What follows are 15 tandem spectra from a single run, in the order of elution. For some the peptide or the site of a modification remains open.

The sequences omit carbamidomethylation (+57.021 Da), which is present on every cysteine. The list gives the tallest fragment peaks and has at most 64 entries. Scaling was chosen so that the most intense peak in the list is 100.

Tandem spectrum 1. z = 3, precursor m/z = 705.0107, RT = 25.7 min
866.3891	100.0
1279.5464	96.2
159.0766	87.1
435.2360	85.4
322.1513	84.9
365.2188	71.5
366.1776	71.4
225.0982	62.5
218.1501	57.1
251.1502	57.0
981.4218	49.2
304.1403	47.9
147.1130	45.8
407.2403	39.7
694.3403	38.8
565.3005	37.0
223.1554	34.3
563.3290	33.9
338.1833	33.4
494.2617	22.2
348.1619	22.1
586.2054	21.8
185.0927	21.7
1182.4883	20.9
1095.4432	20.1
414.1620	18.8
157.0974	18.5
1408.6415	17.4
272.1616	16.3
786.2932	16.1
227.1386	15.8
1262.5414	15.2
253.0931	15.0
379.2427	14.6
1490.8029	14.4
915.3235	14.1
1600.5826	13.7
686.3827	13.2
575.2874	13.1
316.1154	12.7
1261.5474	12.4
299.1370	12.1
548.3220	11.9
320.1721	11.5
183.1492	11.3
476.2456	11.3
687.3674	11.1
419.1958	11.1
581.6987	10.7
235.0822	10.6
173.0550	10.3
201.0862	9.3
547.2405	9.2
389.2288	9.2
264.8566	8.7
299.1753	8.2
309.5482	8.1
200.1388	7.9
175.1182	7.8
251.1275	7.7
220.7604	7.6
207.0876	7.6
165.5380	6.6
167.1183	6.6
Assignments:
* 147.1130 = y1 +K
* 218.1501 = y2 +A
* 365.2188 = y3 +F
* 494.2617 = y4 +E
* 565.3005 = y5 +A
* 694.3403 = y6 +E
* 866.3891 = y8 +GD
* 981.4218 = y9 +N[Deamidated]
* 1182.4883 = y11 +SN
* 1279.5464 = y12 +P
* 159.0766 = b2 +SA
* 272.1616 = b3 +L
* 200.1388 = y2-H2O
* 476.2456 = y4-H2O
* 157.0974 = internal-PS-CO
* 173.0550 = internal-N[Deamidated]G
* 185.0927 = internal-PS
* 201.0862 = internal-EA
* 207.0876 = internal-SH-H2O
* 223.1554 = internal-HL-CO
* 225.0982 = internal-SH
* 251.1502 = internal-HL
* 299.1370 = internal-PSN
* 304.1403 = internal-PSH-H2O
* 316.1154 = internal-DEA
* 320.1721 = internal-SHL-H2O
* 322.1513 = internal-PSH
* 338.1833 = internal-SHL
* 379.2427 = internal-HLK
* 414.1620 = internal-PSNN[Deamidated]
* 419.1958 = internal-AEFA
* 435.2360 = internal-LPSH
* 563.3290 = internal-PSHLK
Putative peptide: SALPSHLKPSNN[Deamidated]GDEAEFAK
Reliability: 0.98

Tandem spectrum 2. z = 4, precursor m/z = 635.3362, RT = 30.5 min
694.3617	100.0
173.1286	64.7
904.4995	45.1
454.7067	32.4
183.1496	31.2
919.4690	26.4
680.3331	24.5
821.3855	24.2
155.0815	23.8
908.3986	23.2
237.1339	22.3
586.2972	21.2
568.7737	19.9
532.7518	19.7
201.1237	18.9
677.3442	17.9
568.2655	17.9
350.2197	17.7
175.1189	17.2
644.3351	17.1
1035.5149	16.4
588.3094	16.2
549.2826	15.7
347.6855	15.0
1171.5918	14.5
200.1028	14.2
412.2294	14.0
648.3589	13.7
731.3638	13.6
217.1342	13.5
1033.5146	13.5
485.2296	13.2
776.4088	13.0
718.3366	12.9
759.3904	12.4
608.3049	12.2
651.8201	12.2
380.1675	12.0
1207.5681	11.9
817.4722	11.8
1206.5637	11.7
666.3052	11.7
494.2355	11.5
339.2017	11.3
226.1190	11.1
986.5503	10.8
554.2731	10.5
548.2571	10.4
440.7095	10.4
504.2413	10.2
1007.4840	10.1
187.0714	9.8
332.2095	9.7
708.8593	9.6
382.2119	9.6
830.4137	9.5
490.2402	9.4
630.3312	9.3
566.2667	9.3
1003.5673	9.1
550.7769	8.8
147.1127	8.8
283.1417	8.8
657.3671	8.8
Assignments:
* 147.1127 = y1 +K
* 412.2294 = y4 +HGA
* 694.3617 = y7 +PAN
* 347.6855 = y7++
* 904.4995 = y9 +PI
* 1003.5673 = y10 +V
* 201.1237 = b2 +TV
* 173.1286 = a2
* 200.1028 = internal-GAA
* 283.1417 = internal-PAN
* 380.1675 = internal-ANHG
* 548.2571 = internal-PANHGA
* 630.3312 = internal-PIPANH
Putative peptide: TVPGSVGHMGGQVGAAQVPIPANHGAK via the M+1 peak
Reliability: 0.90

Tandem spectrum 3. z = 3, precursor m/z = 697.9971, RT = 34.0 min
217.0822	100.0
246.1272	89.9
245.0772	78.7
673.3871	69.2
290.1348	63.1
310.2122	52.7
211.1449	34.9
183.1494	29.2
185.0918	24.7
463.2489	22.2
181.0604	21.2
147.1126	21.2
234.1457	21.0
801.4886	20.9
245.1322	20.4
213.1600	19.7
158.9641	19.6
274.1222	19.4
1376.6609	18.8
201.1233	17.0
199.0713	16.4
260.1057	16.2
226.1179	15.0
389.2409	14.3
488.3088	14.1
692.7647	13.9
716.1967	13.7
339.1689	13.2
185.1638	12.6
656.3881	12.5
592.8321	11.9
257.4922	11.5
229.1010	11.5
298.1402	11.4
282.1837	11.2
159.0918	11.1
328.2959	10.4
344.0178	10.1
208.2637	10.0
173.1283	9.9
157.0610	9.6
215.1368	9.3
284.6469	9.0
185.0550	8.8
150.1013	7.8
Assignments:
* 147.1126 = y1 +K
* 234.1457 = y2 +S
* 463.2489 = y5 +GTA
* 673.3871 = y7 +PI
* 801.4886 = y8 +K
* 1376.6609 = y13
* 245.0772 = b2 +DE
* 217.0822 = a2
Putative peptide: DEVCIVTDEDDKPIGTASK
Reliability: 0.90

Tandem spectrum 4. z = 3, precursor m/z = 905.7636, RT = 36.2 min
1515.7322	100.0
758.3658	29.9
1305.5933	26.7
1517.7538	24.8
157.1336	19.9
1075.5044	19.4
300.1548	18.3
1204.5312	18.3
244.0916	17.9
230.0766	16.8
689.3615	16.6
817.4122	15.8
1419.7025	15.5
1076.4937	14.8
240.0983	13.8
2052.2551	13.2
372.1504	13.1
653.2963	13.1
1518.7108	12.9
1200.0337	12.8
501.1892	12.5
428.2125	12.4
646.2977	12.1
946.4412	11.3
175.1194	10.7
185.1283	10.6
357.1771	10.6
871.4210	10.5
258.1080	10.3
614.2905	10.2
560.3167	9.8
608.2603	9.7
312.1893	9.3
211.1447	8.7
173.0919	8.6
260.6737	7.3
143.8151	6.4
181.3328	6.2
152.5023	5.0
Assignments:
* 175.1194 = y1 +R
* 560.3167 = y4 +EKQ
* 689.3615 = y5 +E
* 817.4122 = y6 +Q
* 946.4412 = y7 +E
* 1075.5044 = y8 +E
* 1204.5312 = y9 +E
* 1305.5933 = y10 +T
* 653.2963 = y10++
* 1515.7322 = y12 +PL
* 758.3658 = y12++
* 185.1283 = b2 +AL
* 300.1548 = b3 +D
* 428.2125 = b4 +Q
* 157.1336 = a2
* 173.0919 = internal-AT
* 211.1447 = internal-PL
* 230.0766 = internal-DN
* 240.0983 = internal-QE-H2O
* 244.0916 = internal-DQ
* 258.1080 = internal-QE
* 312.1893 = internal-TPL
* 357.1771 = internal-LDQ
* 372.1504 = internal-DQQ
Putative peptide: ALDQQEIDNATPLTEEEQEEKQR via the M+1 peak
Reliability: 0.98

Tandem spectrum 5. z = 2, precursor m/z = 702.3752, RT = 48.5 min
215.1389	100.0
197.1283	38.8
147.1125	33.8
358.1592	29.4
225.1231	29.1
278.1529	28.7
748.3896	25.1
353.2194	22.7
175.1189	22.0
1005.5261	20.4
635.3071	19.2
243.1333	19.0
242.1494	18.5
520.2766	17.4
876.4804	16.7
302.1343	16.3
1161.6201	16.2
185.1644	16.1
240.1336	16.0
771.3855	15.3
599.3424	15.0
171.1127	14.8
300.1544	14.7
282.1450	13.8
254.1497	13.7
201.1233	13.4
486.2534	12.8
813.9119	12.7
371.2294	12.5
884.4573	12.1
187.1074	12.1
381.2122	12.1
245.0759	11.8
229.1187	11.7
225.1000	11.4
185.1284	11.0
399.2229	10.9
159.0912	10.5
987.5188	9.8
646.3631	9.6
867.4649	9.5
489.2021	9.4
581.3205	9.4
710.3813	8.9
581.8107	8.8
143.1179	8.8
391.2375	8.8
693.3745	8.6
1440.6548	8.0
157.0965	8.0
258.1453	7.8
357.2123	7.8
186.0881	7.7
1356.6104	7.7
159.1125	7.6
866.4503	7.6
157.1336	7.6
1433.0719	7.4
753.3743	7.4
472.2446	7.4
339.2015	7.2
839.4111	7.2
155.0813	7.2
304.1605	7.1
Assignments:
* 147.1125 = y1 +K
* 278.1529 = y2 +M
* 391.2375 = y3 +L
* 520.2766 = y4 +E
* 635.3071 = y5 +D
* 748.3896 = y6 +I
* 876.4804 = y7 +K
* 1005.5261 = y8 +E
* 1161.6201 = y10 +GV
* 243.1333 = b2 +EI
* 300.1544 = b3 +G
* 399.2229 = b4 +V
* 987.5188 = y8-H2O
* 225.1231 = b2-H2O
* 282.1450 = b3-H2O
* 381.2122 = b4-H2O
* 866.4503 = b8-H2O
* 215.1389 = a2
* 371.2294 = a4
* 693.3745 = precursor-H2O++
* 143.1179 = internal-IG-CO
* 157.0965 = internal-GV
* 171.1127 = internal-IG
* 201.1233 = internal-VE-CO
* 229.1187 = internal-VE
* 240.1336 = internal-EK-H2O
* 245.0759 = internal-DE
* 258.1453 = internal-EK
* 339.2015 = internal-VEK-H2O
* 357.2123 = internal-VEK
* 358.1592 = internal-IDE
* 486.2534 = internal-EKID
* 489.2021 = internal-DELM
Putative peptide: EIGVEKIDELMK
Reliability: 0.99

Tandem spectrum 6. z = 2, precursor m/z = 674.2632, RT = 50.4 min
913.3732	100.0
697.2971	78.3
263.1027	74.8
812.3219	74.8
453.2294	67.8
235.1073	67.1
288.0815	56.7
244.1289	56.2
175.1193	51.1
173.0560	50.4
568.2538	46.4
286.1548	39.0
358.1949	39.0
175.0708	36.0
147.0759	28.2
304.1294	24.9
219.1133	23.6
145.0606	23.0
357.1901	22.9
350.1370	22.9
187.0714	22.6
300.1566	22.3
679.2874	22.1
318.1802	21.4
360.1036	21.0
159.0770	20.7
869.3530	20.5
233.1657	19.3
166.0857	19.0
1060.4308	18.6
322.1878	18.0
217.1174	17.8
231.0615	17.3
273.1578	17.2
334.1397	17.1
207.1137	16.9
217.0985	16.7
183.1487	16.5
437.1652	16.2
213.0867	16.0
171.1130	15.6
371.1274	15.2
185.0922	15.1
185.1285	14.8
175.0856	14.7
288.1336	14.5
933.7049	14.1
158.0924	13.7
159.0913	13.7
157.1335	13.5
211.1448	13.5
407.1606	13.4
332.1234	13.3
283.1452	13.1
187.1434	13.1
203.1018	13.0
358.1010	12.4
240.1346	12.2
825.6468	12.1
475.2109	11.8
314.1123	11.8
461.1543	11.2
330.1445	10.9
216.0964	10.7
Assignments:
* 175.1193 = y1 +R
* 322.1878 = y2 +F
* 453.2294 = y3 +M
* 568.2538 = y4 +D
* 697.2971 = y5 +E
* 812.3219 = y6 +D
* 913.3732 = y7 +T
* 1060.4308 = y8 +F
* 173.0560 = b2 +GD
* 288.0815 = b3 +D
* 158.0924 = y1-NH3
* 679.2874 = y5-H2O
* 145.0606 = a2
* 360.1036 = internal-DED
* 461.1543 = internal-TDED
Putative peptide: GDDFTDEDMFR
Reliability: 0.99

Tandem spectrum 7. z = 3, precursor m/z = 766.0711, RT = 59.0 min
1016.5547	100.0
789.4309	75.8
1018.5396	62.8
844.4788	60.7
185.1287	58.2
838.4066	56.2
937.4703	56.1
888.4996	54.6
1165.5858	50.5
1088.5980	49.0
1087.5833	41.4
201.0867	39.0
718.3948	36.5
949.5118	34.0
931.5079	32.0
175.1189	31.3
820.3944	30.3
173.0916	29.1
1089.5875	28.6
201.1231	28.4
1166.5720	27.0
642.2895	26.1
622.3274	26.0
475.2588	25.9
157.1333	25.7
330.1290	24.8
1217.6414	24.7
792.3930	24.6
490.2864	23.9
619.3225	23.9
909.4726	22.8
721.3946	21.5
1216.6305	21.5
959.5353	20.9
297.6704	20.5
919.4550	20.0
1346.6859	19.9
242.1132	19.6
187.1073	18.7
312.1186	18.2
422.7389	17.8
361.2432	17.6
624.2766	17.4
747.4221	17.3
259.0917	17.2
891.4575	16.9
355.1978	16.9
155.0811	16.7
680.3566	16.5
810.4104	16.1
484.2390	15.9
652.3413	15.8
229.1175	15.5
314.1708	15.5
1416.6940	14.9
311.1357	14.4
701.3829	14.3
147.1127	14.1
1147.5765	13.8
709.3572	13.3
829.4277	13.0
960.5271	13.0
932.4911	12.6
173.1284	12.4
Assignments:
* 147.1127 = y1 +K
* 361.2432 = y3 +TL
* 490.2864 = y4 +E
* 747.4221 = y7 +GSL
* 844.4788 = y8 +P
* 422.7389 = y8++
* 931.5079 = y9 +S
* 1018.5396 = y10 +S
* 642.2895 = b6
* 838.4066 = b8 +PV
* 937.4703 = b9 +V
* 1165.5858 = b11 +ID
* 721.3946 = y14-NH3++
* 624.2766 = b6-H2O
* 820.3944 = b8-H2O
* 919.4550 = b9-H2O
* 1147.5765 = b11-H2O
* 810.4104 = a8
* 909.4726 = a9
* 242.1132 = internal-SPG
* 355.1978 = internal-PGSL
* 484.2390 = internal-PGSLE
* 622.3274 = internal-PGRDPV
Putative peptide: ESPGRDPVVIDLSSPGSLETLK
Reliability: 0.99

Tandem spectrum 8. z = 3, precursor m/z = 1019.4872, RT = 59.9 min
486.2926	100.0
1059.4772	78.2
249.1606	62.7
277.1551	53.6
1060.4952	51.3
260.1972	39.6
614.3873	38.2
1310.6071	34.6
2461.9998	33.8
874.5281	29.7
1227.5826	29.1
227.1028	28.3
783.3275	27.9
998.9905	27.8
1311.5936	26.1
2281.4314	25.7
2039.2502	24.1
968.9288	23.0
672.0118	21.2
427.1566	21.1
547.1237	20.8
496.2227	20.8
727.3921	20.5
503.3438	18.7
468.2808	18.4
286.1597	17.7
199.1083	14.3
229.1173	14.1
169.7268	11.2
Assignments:
* 260.1972 = y2 +IK
* 486.2926 = y4 +PE
* 614.3873 = y5 +K
* 277.1551 = b2 +LY
* 1059.4772 = b9
* 468.2808 = y4-H2O
* 1310.6071 = b12-H2O
* 1311.5936 = b12-NH3
* 249.1606 = a2
* 199.1083 = internal-PE-CO
* 227.1028 = internal-PE
* 229.1173 = internal-VE
* 427.1566 = internal-HSSD
Putative peptide: LYVEQHSSDPATYEMDAQDFLKPEIK via the M+2 peak
Reliability: 0.85

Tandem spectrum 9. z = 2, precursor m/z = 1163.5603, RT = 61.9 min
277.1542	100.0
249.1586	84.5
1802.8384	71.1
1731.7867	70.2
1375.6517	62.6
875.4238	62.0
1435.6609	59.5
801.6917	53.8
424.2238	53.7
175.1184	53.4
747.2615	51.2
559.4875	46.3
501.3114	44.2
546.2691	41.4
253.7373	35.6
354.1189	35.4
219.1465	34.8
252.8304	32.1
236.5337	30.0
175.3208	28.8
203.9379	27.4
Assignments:
* 175.1184 = y1 +R
* 546.2691 = y5
* 875.4238 = y8 +LSE
* 1375.6517 = y14
* 1731.7867 = y19
* 1802.8384 = y20 +A
* 277.1542 = b2 +YI
* 424.2238 = b3 +F
* 249.1586 = a2
Putative peptide: YIFVAGGGGQGGLGSELSEAANDR via the M+1 peak
Reliability: 0.90

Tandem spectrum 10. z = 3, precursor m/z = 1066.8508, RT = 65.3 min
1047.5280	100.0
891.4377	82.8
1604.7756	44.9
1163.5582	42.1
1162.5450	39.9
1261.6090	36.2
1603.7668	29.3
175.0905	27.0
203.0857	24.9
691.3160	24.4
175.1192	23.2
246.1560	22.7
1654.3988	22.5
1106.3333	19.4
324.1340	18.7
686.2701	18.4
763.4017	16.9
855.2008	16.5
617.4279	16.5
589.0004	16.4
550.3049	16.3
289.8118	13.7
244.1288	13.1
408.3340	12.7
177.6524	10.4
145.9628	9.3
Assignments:
* 175.1192 = y1 +R
* 246.1560 = y2 +A
* 691.3160 = y6
* 891.4377 = y8 +TV
* 1047.5280 = y10 +GV
* 1162.5450 = y11 +D
* 1261.6090 = y12 +V
* 1603.7668 = y16
* 203.0857 = b2 +AM
* 175.0905 = a2
* 1163.5582 = y11 iso1
* 1604.7756 = y16 iso1
Putative peptide: AMEDEGVVLNLHGEVPSSAVDGVTVMNAEAR via the M+2 peak
Reliability: 0.90

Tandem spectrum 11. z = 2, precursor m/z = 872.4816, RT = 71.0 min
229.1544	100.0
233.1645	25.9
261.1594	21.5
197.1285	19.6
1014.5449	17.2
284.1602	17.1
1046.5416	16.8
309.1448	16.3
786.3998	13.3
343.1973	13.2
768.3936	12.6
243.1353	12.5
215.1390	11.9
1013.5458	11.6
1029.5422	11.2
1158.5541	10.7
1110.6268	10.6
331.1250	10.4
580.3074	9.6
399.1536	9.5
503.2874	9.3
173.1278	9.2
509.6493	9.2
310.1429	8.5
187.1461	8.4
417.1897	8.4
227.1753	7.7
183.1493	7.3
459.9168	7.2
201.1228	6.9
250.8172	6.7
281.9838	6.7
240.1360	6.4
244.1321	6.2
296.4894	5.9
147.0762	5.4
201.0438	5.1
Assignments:
* 229.1544 = y2 +PL
* 343.1973 = y3 +N
* 261.1594 = b2 +IF
* 503.2874 = b4 +LE
* 1046.5416 = b9
* 233.1645 = a2
Putative peptide: IFLEKDATQIEINPL
Reliability: 0.85

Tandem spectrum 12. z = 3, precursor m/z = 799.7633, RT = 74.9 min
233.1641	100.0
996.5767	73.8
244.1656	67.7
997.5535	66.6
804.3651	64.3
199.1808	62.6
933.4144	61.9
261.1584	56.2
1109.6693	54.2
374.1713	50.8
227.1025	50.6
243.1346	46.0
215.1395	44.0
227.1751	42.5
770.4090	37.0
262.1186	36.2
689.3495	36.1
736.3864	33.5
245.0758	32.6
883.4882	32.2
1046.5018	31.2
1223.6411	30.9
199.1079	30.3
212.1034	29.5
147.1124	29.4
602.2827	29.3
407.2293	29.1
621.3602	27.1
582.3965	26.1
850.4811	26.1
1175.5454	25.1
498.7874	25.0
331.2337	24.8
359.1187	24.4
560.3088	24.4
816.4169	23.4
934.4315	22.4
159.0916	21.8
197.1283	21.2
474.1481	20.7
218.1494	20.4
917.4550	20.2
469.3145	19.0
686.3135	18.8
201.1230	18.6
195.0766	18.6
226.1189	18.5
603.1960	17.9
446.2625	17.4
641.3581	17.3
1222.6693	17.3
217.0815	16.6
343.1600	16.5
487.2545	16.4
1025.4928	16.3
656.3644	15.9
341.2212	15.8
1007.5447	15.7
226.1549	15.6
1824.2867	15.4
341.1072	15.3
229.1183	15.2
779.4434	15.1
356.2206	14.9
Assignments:
* 147.1124 = y1 +K
* 218.1494 = y2 +A
* 331.2337 = y3 +L
* 446.2625 = y4 +D
* 560.3088 = y5 +N
* 689.3495 = y6 +E
* 804.3651 = y7 +D
* 933.4144 = y8 +E
* 1046.5018 = y9 +L
* 1175.5454 = y10 +E
* 227.1751 = b2 +LI
* 341.2212 = b3 +N
* 469.3145 = b4 +K
* 582.3965 = b5 +L
* 996.5767 = b9
* 498.7874 = b9++
* 1109.6693 = b10 +L
* 201.1230 = y2-NH3
* 226.1549 = b4-H2O++
* 199.1808 = a2
* 341.1072 = internal-DEN-H2O
* 343.1600 = internal-NDL
* 356.2206 = internal-LEL
* 359.1187 = internal-DEN
* 474.1481 = internal-DEND
Putative peptide: LINKLN[Deamidated]GLELLELEDENDLAK
Reliability: 0.90

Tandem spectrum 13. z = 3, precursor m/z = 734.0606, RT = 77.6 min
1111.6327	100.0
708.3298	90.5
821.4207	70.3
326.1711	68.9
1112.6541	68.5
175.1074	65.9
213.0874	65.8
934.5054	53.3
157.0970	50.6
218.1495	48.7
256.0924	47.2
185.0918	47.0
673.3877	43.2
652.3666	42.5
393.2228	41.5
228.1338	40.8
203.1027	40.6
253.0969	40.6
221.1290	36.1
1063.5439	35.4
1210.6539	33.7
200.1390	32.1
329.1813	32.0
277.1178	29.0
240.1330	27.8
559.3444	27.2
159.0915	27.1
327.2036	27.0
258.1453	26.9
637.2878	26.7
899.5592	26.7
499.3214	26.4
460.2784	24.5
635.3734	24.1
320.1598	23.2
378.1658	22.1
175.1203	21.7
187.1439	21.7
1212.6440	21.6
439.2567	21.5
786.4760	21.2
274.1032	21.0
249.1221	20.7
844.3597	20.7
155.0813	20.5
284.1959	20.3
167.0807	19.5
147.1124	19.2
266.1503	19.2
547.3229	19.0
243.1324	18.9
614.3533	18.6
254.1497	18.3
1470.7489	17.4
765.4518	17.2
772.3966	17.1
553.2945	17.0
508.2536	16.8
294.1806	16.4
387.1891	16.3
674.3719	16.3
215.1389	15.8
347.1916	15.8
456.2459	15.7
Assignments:
* 147.1124 = y1 +K
* 218.1495 = y2 +A
* 347.1916 = y3 +E
* 460.2784 = y4 +L
* 559.3444 = y5 +V
* 673.3877 = y6 +N
* 786.4760 = y7 +I
* 899.5592 = y8 +I
* 1111.6327 = y10 +PD
* 203.1027 = b2 +TT
* 821.4207 = b16++
* 200.1390 = y2-H2O
* 329.1813 = y3-H2O
* 547.3229 = y10-H2O++
* 185.0918 = b2-H2O
* 844.3597 = b9-H2O
* 175.1074 = a2
* 256.0924 = internal-TDG-H2O
* 274.1032 = internal-TDG
* 326.1711 = internal-PDI
* 327.2036 = internal-INV
* 387.1891 = internal-N[Deamidated]GTI
* 439.2567 = internal-PDII
* 456.2459 = internal-DIIN
* 553.2945 = internal-PDIIN
* 652.3666 = internal-PDIINV
Putative peptide: TTDGTN[Deamidated]GTIKVPDIINVLEAK
Reliability: 0.90

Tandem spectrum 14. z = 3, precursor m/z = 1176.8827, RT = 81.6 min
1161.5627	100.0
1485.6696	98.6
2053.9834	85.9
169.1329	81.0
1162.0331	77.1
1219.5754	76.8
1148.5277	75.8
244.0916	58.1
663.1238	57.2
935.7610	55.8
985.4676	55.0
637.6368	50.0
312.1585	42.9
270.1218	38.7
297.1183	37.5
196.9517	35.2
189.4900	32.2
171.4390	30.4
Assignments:
* 985.4676 = y7
* 1148.5277 = y8 +Y
* 1219.5754 = y9 +A
* 1485.6696 = y11 +EH
* 297.1183 = b3-NH3
Putative peptide: ANQDPVTGPYVPLM[Oxidation]GIDAWEHAYYLQYENR via the M+2 peak
Reliability: 0.45
Runners-up: AN[Deamidated]QDPVTGPYVPLM[Oxidation]GIDAWEHAYYLQYENR via the M+1 peak (0.15)

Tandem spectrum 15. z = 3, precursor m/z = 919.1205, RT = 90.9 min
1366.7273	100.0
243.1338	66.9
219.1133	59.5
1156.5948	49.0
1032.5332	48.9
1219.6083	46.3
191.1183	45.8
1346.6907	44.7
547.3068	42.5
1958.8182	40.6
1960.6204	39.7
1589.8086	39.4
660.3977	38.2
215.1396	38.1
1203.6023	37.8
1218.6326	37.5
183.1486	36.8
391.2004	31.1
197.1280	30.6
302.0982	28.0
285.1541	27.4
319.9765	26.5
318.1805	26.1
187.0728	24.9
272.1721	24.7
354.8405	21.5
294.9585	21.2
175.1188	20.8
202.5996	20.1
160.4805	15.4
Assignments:
* 175.1188 = y1 +R
* 272.1721 = y2 +P
* 547.3068 = y4 +FQ
* 1032.5332 = y8
* 1218.6326 = y9 +W
* 1346.6907 = y10 +Q
* 219.1133 = b2 +AF
* 191.1183 = a2
* 302.0982 = internal-EGD
* 318.1805 = internal-GFI
Putative peptide: AFIEGDVETGFIEQWKDELFQPR via the M+1 peak
Reliability: 0.90

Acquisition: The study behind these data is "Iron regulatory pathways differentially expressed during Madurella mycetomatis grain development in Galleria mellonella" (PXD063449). The sample was sourced from Madurella mycetomatis. For digestion, trypsin was used. For these measurements the instrument was Q Exactive and fragmentation was done by HCD.